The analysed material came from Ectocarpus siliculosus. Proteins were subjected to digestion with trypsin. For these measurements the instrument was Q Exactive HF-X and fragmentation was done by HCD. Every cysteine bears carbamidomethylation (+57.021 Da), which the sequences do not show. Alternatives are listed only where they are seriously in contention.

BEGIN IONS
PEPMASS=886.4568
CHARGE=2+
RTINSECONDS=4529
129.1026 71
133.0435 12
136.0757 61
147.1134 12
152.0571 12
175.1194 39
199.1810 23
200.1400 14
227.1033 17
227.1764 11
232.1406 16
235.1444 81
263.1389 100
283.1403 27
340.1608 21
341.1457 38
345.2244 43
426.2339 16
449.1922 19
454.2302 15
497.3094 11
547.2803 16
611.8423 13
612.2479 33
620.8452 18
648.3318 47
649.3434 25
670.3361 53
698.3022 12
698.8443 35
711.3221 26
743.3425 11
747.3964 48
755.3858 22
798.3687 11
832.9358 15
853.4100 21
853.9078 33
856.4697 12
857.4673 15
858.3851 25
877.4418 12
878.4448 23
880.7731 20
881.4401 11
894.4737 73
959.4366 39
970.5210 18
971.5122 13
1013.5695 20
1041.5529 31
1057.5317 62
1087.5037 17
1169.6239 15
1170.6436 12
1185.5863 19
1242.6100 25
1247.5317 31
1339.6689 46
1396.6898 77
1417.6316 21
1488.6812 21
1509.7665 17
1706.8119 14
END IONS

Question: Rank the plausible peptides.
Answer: VYIGPGQYFVTSDIGR
P(correct): 0.99
Could also be: nothing close

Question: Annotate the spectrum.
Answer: {"263.1389": "b2", "235.1444": "a2", "1396.6898": "y13", "894.4737": "y8", "1057.5317": "y9", "136.0757": "imm. Y", "670.3361": "y12²⁺", "747.3964": "y7", "648.3318": "y6", "1339.6689": "y12", "345.2244": "y3", "175.1194": "y1", "698.8443": "y13²⁺", "283.1403": "int PGQ", "1242.6100": "y11", "878.4448": "b8", "755.3858": "y14²⁺", "340.1608": "int GPGQ", "1185.5863": "y10", "1509.7665": "y14", "547.2803": "y5", "232.1406": "y2", "877.4418": "p-H2O²⁺"}